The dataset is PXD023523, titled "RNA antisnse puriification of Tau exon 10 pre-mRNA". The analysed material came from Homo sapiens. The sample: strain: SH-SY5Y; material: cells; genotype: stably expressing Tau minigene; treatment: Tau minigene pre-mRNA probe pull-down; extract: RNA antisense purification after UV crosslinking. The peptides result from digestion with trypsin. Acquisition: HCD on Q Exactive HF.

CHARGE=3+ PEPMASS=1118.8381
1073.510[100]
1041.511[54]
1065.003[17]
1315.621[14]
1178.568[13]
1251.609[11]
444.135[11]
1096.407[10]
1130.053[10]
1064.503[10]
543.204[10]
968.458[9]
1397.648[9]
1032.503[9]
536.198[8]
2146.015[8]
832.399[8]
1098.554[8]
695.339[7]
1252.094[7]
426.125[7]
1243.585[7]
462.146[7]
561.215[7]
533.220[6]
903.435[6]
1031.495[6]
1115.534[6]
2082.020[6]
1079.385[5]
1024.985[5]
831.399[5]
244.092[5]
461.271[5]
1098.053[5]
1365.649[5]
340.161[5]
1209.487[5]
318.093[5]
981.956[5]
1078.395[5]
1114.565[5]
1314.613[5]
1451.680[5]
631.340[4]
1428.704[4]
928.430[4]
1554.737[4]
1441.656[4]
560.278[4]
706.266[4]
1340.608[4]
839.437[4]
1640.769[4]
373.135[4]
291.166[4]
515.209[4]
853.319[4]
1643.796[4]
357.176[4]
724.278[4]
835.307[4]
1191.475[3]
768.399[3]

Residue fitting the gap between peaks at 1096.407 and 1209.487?
The step is 113.080; leucine or isoleucine (L/I) has residue mass 113.084 and matches it.

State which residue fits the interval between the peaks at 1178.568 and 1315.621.
Between the peaks lies a gap of 137.053, matching histidine (H), for which the residue mass is 137.059.

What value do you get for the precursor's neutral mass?
Neutral mass = 3 × (m/z − 1.00728) = 3353.492 Da.

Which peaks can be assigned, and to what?
y3 +GSK 291.166, y5 +GL 461.271, y7 +SM[Oxidation] 695.339, y8 +H 832.399, y9 +A 903.435, y10 +Q 1031.495, y11 +F 1178.568, y12 +H 1315.621, y13 +L 1428.704, y15 +TN 1643.796, y19^2+ 1024.985, y20 +P 2146.015, y20^2+ 1073.510, y21^2+ +I 1130.053, y25^2+ 1397.648, b5 462.146, b6 +V 561.215, b7 +Y 724.278, b8 +E 853.319, b10 +NE 1096.407, b11 +I 1209.487, y7-CH4SO 631.340, y8-CH4SO 768.399, y9-CH4SO 839.437, y11-CH4SO 1114.565, y20-CH4SO 2082.020, y20-CH4SO^2+ 1041.511, y20-H2O^2+ 1064.503, y20-NH3^2+ 1065.003, y21-CH4SO^2+ 1098.053, y25-CH4SO^2+ 1365.649, b5-H2O 444.135, b6-H2O 543.204, b7-H2O 706.266, b8-H2O 835.307, b10-H2O 1078.395, b10-NH3 1079.385, b11-H2O 1191.475, a6 533.220, int EN 244.092, int N[Deamidated]SD 318.093, int PGGQ 340.161, int NEI 357.176, int ENE 373.135, int YENE 536.198, y21-CH4SO^2+ isotope 1098.554

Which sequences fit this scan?
SGN[Deamidated]SDVYENEIPGGQYTNLHFQAHSM[Oxidation]GLGSK (confidence 90%)

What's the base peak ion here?
Identity of m/z 1073.510: y20^2+ - the last 20 residues (PGGQYTNLHFQAHSMGLGSK), charge 2+.